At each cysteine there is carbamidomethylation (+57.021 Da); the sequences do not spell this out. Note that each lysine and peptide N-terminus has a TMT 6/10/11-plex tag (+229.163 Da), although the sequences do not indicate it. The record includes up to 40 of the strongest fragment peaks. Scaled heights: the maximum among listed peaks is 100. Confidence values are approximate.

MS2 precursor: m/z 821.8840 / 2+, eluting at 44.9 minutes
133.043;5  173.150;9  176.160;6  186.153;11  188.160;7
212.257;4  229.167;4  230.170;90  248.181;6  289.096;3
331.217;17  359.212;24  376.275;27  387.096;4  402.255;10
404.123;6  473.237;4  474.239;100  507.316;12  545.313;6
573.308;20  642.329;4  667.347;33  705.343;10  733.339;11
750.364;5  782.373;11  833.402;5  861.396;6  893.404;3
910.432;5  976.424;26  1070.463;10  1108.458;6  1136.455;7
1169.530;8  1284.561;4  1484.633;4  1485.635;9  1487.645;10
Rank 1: EDVCQDCMK
Assignment confidence: almost certain, 99%
Mods: only the fixed ones
Molecular formula: C60[13C]8H113N15[15N]2O23S3
Precursor error: -1.9 ppm
From protein: Prosaposin (Psap, Q61207)
Species: Mus musculus
Termini: one end was not made by the enzyme
Peak labels:
ion	m/z
b2	474.239
whole tag	230.170
y3	667.347
y1	376.275
b6	976.424
b1	359.212
b3	573.308
a1	331.217
y2	507.316
b4	733.339
y4	782.373
a4	705.343
y6	1070.463
y7	1169.530
b7	1136.455
internal CQD	404.123
b5	861.396
a7	1108.458
a3	545.313
a5	833.402
immonium C(cam)	133.043
y5	910.432
y8	1284.561
y5-NH3	893.404
internal CQ	289.096

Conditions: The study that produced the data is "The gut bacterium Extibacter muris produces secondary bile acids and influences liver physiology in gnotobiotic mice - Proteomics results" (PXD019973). The sample under study is from Mus musculus. Sample details: material: liver. enzyme=trypsin. MS instrument: Q Exactive HF.